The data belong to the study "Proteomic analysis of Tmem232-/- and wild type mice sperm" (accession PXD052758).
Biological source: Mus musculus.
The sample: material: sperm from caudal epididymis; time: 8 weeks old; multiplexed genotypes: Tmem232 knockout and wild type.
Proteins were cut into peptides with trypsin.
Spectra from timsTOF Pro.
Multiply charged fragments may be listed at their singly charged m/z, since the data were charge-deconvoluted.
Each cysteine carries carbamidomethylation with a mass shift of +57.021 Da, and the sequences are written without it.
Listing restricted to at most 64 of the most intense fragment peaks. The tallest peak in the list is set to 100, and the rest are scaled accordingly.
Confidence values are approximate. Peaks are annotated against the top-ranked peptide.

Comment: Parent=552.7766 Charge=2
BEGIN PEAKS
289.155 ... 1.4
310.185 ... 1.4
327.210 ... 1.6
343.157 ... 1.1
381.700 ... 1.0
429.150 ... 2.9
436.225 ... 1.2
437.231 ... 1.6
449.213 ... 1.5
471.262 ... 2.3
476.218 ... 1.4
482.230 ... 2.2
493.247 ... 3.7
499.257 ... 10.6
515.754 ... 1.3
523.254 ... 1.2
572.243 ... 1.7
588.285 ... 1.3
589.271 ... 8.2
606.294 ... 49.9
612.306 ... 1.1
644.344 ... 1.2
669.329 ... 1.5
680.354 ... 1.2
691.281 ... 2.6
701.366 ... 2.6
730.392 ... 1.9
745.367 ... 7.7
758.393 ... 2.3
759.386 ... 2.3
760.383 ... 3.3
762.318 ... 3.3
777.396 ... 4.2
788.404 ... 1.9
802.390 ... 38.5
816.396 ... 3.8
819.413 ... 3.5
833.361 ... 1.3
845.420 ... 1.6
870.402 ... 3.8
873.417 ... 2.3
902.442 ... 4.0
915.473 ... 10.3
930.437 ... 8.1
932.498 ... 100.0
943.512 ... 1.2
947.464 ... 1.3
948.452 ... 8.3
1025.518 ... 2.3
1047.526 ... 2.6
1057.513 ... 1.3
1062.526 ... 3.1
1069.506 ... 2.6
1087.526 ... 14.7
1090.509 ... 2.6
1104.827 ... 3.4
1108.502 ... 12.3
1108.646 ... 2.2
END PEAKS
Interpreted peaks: 289.155 [y3] | 436.225 [y4] | 493.247 [y5] | 606.294 [y6] | 381.700 [y7++] | 819.413 [y8] | 932.498 [y9] | 1047.526 [y10] | 343.157 [b4] | 499.257 [b5] | 612.306 [b6] | 669.329 [b7] | 816.396 [b8] | 873.417 [b9] | 930.437 [b10] | 476.218 [y5-NH3] | 589.271 [y6-NH3] | 745.367 [y7-NH3] | 802.390 [y8-NH3] | 915.473 [y9-NH3] | 515.754 [y10-NH3++] | 482.230 [b5-NH3] | 471.262 [a5] | 788.404 [a8] | 845.420 [a9] | 902.442 [a10] | 327.210 [internal IGR]
Top candidate: GDIGRP[Oxidation]GFGGR
Estimated confidence: good, 90%
Formula: C46H73N17O15 | Matched intensity: 74% | Backbone bonds with an ion: 10 of 10 | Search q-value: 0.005 | Organism: Mus musculus | Neutral mass: 1103.539 Da | Residues whose order the peaks leave open: none